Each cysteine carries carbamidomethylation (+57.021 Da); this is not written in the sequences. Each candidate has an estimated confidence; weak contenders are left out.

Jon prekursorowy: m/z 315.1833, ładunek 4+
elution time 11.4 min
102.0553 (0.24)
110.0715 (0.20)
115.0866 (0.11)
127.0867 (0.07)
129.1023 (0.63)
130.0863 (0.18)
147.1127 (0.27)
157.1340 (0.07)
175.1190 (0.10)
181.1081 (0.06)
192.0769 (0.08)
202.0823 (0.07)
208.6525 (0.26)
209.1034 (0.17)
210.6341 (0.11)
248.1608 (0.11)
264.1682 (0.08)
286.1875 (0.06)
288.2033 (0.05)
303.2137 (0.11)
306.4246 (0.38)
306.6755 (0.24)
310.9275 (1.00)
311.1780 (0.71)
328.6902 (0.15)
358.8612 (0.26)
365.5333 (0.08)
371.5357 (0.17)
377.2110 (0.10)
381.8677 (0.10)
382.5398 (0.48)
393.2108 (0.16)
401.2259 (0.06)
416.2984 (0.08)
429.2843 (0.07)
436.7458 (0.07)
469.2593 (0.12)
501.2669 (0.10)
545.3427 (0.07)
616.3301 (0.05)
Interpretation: KKPTEEEIRK - 99%
Mods: none; Molecular formula: C54H96N16O18; Calculated mass: 1256.7089 Da; Share of listed intensity explained: 56%; Bonds covered: 6 of 9; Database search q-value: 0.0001; Protein: tRNA endonuclease ANKZF1 (ANKZF1, Q9H8Y5); Residues: 374-383; Protein's organism: Homo sapiens
Peak annotations: immonium E at 102.06 | b2^2 at 129.10 | y1-NH3 at 130.09 | y1 at 147.11 | y3^2 at 208.65 | y4-H2O^2 at 264.17 | y2-NH3 at 286.19 | y2 at 303.21 | precursor-NH3^4 at 310.93 | precursor-NH3^4 M+1 at 311.18 | y5-H2O^2 at 328.69 | y9^3 at 377.21 | y6-H2O^2 at 393.21 | y3 at 416.30 | y8^2 at 501.27 | y4 at 545.34

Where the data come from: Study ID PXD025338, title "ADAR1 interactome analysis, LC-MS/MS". The sample under study is from Homo sapiens. Sample details: strain: HEK-293T; material: cells. The digest was prepared with trypsin. Tandem mass spectra were obtained on Q Exactive by means of HCD fragmentation.